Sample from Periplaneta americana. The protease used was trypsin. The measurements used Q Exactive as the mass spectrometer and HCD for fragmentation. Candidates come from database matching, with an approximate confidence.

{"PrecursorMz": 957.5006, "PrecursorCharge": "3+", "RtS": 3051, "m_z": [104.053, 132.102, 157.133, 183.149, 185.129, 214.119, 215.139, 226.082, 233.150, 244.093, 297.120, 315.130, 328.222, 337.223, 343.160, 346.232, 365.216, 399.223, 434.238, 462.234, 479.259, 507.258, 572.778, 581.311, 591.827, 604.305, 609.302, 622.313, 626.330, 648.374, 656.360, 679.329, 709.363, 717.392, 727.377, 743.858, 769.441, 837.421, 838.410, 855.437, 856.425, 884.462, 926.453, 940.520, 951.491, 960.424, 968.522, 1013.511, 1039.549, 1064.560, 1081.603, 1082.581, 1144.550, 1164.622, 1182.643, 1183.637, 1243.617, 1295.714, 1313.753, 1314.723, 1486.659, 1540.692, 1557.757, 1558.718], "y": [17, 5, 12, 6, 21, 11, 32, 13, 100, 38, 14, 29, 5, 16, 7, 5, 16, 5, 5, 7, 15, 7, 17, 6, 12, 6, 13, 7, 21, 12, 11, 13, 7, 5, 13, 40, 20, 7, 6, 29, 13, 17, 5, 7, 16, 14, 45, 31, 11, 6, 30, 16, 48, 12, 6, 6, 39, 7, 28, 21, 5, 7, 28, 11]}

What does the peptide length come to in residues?
Residues: 26.

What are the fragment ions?
104.053 → imm. M
132.102 → y1
157.133 → a2
185.129 → b2
214.119 → internal-VN
215.139 → y2-H2O
226.082 → internal-NE-H2O
233.150 → y2
244.093 → internal-NE
297.120 → internal-NEA-H2O
315.130 → internal-NEA
328.222 → y3-H2O
343.160 → internal-VNE
346.232 → y3
365.216 → internal-PGPI
399.223 → b4
479.259 → internal-PGPIN
507.258 → b9²⁺
572.778 → b10²⁺
622.313 → b11²⁺
626.330 → internal-PGPINF
656.360 → b6
679.329 → b12²⁺
743.858 → b13²⁺
769.441 → b7
884.462 → b8
951.491 → precursor-H2O³⁺
1013.511 → b9
1144.550 → b10
1243.617 → b11
1295.714 → y12-H2O
1313.753 → y12
1557.757 → b14

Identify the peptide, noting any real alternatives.
LAVDKELDEMVNEAPGPINFTQLLTL
Assignment confidence: 99%
Could also be: nothing close

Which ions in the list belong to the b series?
b2, b4, b6, b7, b8, b9, b10, b11, b12, b13 and b14.

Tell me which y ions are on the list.
y1, y2, y3 and y12.

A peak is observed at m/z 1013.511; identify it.
m/z 1013.511 = b9; the first 9 residues (LAVDKELDE), charge 1+.

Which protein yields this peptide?
Putative Per a 8 allergen variant (A0A2P0XIZ1), residues 95 to 120 (not unique: other genes encoding it, 3).